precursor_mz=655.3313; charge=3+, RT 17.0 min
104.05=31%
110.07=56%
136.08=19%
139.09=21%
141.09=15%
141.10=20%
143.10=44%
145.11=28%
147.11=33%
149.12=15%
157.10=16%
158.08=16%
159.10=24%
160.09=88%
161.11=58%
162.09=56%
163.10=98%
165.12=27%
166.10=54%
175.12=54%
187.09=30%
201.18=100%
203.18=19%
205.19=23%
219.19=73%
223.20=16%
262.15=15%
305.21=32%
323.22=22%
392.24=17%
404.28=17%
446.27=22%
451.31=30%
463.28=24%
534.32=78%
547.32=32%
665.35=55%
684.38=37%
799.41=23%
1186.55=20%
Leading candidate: (itraq8)-SAAMLGNSEDHTALSR
How sure: 0.99
Calculated monoisotopic mass: 1962.9736 Da; Error: -0.8 ppm; Intensity explained: 32%; Bond coverage: 11 of 15; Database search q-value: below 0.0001; Observed mass: 1962.972 Da
Fragment annotation:
- 175.12: y1
- 262.15: y2
- 446.27: y4
- 547.32: y5
- 684.38: y6
- 799.41: y7
- 1186.55: y11
- 392.24: b1
- 463.28: b2
- 534.32: b3
- 665.35: b4
- 104.05: M immonium
- 110.07: H immonium

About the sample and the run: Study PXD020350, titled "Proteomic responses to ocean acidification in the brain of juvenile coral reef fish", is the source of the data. Organism: Acanthochromis polyacanthus. The protease here was trypsin. The measurements were made on Q Exactive HF.